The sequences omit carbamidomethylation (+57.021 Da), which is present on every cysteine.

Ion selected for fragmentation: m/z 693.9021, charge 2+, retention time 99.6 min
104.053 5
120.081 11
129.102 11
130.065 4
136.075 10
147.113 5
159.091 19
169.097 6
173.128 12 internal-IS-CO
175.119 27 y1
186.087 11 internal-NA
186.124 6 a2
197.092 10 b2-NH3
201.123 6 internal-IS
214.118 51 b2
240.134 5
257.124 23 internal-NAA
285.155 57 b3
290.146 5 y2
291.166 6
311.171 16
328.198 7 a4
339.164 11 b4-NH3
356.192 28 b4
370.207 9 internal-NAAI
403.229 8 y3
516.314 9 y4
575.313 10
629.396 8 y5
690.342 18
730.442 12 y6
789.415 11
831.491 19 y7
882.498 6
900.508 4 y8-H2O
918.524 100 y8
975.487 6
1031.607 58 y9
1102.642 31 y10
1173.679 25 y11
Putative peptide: VNAAISTTLLLDR (near certain)
Chemical formula: C60H107N17O20
Error: +1.3 ppm
Bonds covered: 11 of 12
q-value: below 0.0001
Protein match: 5'-methylthioadenosine/S-adenosylhomocysteine nucleosidase (mtnN, A0ABM5LZJ8)
Residues: 53-65
Protein's organism: Bacillus atrophaeus
Precursor neutral mass: 1385.790 Da

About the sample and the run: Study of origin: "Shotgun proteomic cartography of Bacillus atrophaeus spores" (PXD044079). Sampled organism(s): Bacillus atrophaeus ATCC 9372. Experimental condition: strain: ATCC 9372; material: spores; extract: SDS-PAGE single band, trypsin digest. Proteins were subjected to digestion with trypsin. Which instrument? Q Exactive HF.